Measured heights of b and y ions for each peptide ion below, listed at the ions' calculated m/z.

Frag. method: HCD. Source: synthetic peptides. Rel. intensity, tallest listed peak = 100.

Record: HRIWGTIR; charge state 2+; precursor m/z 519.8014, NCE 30
175.1190,100 y1
288.2030,6 y2
294.1673,32 b2
376.2036,17 b6^2+
389.2507,2 y3
407.2514,6 b3
432.7456,8 b7^2+
446.2722,8 y4
451.2720,24 y7^2+
593.3307,9 b4
632.3515,28 y5
650.3521,4 b5
745.4355,76 y6
751.3998,20 b6
864.4839,29 b7

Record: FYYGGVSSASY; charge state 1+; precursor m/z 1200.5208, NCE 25
182.0812,2 y1
269.1132,11 y2
311.1390,22 b2
340.1503,4 y3
427.1823,6 y4
474.2024,14 b3
514.2144,20 y5
531.2238,8 b4
588.2453,38 b5
613.2828,12 y6
670.3043,16 y7
687.3137,100 b6
727.3257,36 y8
774.3457,37 b7
861.3777,18 b8
890.3890,49 y9
932.4149,37 b9
1019.4469,24 b10
1053.4524,4 y10

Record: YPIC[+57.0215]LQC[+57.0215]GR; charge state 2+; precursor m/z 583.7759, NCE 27
175.1190,25 y1
232.1404,10 y2
261.1234,22 b2
374.2074,9 b3
392.1711,12 y3
453.7178,10 y7^2+
502.2442,100 y8^2+
534.2381,15 b4
633.3137,27 y5
793.3444,75 y6
906.4284,33 y7
1003.4812,14 y8

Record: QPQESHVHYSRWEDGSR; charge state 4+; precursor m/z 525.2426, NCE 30
175.1190,4 y1
319.1725,24 y3
431.5304,42 y10^3+
434.1994,9 y4
453.2148,4 y7^2+
464.5532,18 y11^3+
496.7309,20 y8^2+
510.2395,27 y12^3+
539.2502,80 y13^3+
563.2420,4 y5
570.2518,2 b5
578.2625,67 y9^2+
582.2644,51 y14^3+
612.9398,13 b15^3+
624.9506,22 y15^3+
646.7920,100 y10^2+
657.3015,9 y16^3+
696.3262,38 y11^2+
749.3213,4 y6
764.8557,7 y12^2+
808.3716,4 y13^2+

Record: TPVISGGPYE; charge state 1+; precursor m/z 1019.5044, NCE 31
199.1077,19 b2
298.1761,100 b3
311.1237,11 y2
408.1765,58 y3
411.2602,39 b4
465.1980,28 y4
498.2922,19 b5
522.2195,11 y5
555.3137,8 b6
609.2515,32 y6
612.3351,21 b7
709.3879,3 b8
722.3356,15 y7
872.4512,6 b9
918.4567,8 y9

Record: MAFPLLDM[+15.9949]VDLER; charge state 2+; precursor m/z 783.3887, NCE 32
175.1190,11 y1
203.0849,51 b2
304.1616,4 y2
350.1533,16 b3
417.2456,19 y3
447.2061,5 b4
503.7473,3 y8^2+
532.2725,11 y4
560.2901,7 b5
608.8157,100 y10^2+
631.3409,8 y5
682.3500,23 y11^2+
778.3763,17 y6
893.4033,39 y7
1006.4874,38 y8
1119.5714,18 y9
1216.6241,50 y10
1363.6926,3 y11
1434.7297,1 y12

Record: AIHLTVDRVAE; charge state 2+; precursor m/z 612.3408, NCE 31
148.0604,1 y1
185.1284,2 b2
219.0975,2 y2
322.1874,50 b3
435.2714,12 b4
453.7614,5 b8^2+
474.2671,5 y4
503.2956,6 b9^2+
520.2802,100 y9^2+
536.3191,4 b5
538.8142,9 b10^2+
576.8222,3 y10^2+
589.2940,6 y5
688.3624,11 y6
789.4101,60 y7
902.4942,47 y8
1039.5531,8 y9

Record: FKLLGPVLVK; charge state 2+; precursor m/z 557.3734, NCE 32
147.1128,19 y1
246.1812,11 y2
276.1707,40 b2
359.2653,10 y3
389.2547,27 b3
483.8391,16 y9^2+
502.3388,5 b4
555.3865,11 y5
559.3602,2 b5
612.4079,55 y6
725.4920,62 y7
755.4814,6 b7
838.5760,100 y8
868.5655,7 b8
966.6710,3 y9

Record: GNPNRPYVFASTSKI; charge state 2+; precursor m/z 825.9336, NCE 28
172.0717,9 b2
260.1969,85 y2
347.2289,54 y3
448.2766,30 y4
523.2643,13 b9^2+
535.3086,46 y5
539.2685,46 b5
558.7829,50 b10^2+
602.2989,25 b11^2+
606.3457,17 y6
740.4014,96 y13^2+
753.4141,28 y7
760.3862,51 b14^2+
799.3846,15 b7
898.4530,75 b8
1045.5214,60 b9
1112.5986,29 y10
1116.5585,83 b10
1203.5906,59 b11
1304.6382,98 b12
1391.6703,100 b13

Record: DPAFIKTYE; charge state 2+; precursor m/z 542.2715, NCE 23
148.0604,39 y1
213.0870,45 b2
284.1241,91 b3
311.1237,12 y2
400.7131,2 y6^2+
412.1714,5 y3
431.1925,52 b4
436.2316,10 y7^2+
468.7449,8 b8^2+
484.7580,49 y8^2+
540.2664,37 y4
544.2766,18 b5
653.3505,100 y5
672.3715,2 b6
773.4192,13 b7
800.4189,86 y6
871.4560,50 y7
936.4825,18 b8

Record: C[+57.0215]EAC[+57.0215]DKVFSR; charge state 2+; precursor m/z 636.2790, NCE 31
175.1190,19 y1
262.1510,14 y2
290.0805,62 b2
361.1176,48 b3
409.2194,43 y3
456.2238,14 y7^2+
491.7424,57 y8^2+
508.2878,33 y4
521.1483,10 b4
556.2637,24 y9^2+
751.4097,43 y6
863.3386,14 b7
911.4404,52 y7
982.4775,100 y8
1111.5200,5 y9

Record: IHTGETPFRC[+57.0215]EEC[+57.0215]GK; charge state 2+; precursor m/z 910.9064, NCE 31
147.1128,3 y1
204.1343,11 y2
251.1503,100 b2
352.1979,27 b3
364.1649,24 y3
493.2075,9 y4
538.2620,12 b5
639.3097,12 b6
664.8062,3 b11^2+
729.3275,3 b12^2+
735.3110,3 y12^2+
782.2808,5 y6
785.8348,56 y13^2+
809.3428,10 b13^2+
837.8536,14 b14^2+
854.3643,82 y14^2+
938.3818,4 y7
1039.5320,3 b9
1085.4503,3 y8
1182.5031,40 y9
1283.5507,24 y10
1328.6052,6 b11
1412.5933,6 y11
1457.6478,13 b12
1469.6147,38 y12
1570.6625,78 y13

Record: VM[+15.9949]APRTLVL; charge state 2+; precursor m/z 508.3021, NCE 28
132.1019,24 y1
231.1703,12 y2
247.1111,30 b2
318.1482,12 b3
336.6785,6 b6^2+
393.2206,34 b7^2+
442.7548,19 b8^2+
458.7679,4 y8^2+
571.3021,1 b5
672.3497,4 b6
698.4559,42 y6
769.4930,100 y7
785.4338,56 b7
884.5023,33 b8
916.5284,14 y8

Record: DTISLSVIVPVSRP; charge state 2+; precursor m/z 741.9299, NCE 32
116.0706,3 y1
217.0819,21 b2
272.1717,3 y2
330.1660,12 b3
359.2037,6 y3
417.1980,21 b4
458.2722,5 y4
530.2820,3 b5
555.3250,100 y5
617.3141,6 b6
654.3933,57 y6
716.3825,3 b7
767.4774,99 y7
829.4666,2 b8
866.5458,39 y8
953.5778,95 y9
1066.6619,21 y10
1153.6940,30 y11
1266.7780,1 y12